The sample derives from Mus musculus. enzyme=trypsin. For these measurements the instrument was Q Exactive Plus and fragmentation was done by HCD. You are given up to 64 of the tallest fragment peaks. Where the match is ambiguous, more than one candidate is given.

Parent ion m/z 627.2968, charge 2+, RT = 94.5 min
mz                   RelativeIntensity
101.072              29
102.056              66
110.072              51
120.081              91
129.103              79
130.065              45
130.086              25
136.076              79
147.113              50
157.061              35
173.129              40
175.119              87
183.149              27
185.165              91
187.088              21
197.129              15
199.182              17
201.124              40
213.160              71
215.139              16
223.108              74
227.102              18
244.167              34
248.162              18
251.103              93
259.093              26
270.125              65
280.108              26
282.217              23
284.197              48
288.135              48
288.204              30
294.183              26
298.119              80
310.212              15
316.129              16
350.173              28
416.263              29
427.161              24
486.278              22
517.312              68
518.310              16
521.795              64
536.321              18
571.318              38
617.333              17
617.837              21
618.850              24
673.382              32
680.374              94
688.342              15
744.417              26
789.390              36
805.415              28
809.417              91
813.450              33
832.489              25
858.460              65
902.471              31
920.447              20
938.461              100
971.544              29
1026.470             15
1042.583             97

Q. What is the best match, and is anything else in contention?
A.
  EWEEYTQIR, almost certain, 99%

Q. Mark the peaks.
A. y1 175.119 | y2 288.204 | y3 416.263 | y4 517.312 | y5 680.374 | y6 809.417 | y7 938.461 | b2 316.129 | y7-H2O 920.447 | b2-H2O 298.119 | b3-H2O 427.161 | a1 102.056 | a2 288.135 | imm(Q) 101.072 | imm(Y) 136.076